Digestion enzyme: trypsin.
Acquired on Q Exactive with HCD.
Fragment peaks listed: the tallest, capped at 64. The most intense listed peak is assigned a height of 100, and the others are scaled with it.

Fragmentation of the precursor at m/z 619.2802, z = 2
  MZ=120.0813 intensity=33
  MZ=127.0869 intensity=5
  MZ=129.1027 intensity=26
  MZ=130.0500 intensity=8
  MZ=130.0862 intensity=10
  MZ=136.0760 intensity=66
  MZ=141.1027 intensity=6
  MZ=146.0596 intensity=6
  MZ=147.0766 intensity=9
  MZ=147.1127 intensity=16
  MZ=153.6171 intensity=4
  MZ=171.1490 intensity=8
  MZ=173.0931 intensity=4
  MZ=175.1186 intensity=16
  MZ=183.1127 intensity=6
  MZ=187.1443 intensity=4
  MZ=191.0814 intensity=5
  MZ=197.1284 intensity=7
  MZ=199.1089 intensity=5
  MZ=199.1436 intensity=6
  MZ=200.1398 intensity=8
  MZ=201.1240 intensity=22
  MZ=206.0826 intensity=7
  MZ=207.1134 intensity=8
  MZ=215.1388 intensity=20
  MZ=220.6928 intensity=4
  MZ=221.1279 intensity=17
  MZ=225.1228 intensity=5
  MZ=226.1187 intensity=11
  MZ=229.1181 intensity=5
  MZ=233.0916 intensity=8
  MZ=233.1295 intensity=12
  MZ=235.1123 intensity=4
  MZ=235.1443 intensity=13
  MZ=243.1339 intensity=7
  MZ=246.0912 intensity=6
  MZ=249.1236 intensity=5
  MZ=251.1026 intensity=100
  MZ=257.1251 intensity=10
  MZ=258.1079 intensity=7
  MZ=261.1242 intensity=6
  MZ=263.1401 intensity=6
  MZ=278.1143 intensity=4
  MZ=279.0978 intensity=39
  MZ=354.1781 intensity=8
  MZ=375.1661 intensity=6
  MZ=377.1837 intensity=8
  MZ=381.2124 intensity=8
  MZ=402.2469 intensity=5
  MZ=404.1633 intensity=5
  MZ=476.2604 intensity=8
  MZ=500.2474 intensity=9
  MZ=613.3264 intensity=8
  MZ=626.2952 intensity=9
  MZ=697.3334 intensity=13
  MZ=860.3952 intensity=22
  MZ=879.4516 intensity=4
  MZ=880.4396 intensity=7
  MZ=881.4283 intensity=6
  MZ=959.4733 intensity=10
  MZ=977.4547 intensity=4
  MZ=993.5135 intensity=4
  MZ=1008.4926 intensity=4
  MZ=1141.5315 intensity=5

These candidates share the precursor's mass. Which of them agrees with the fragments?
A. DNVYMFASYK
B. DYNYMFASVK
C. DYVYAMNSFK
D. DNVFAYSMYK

The answer is C, DYVYAMNSFK.

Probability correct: 99%
Fragment ions: 120.0813 immonium F, 129.1027 y1-H2O+, 130.0862 y1-NH3+, 136.0760 immonium Y, 147.1127 y1+, 235.1443 int(YV-CO), 246.0912 int(MN), 251.1026 a2+, 263.1401 int(YV), 279.0978 b2+, 381.2124 y3+, 626.2952 y5+, 697.3334 y6+, 860.3952 y7+, 959.4733 y8+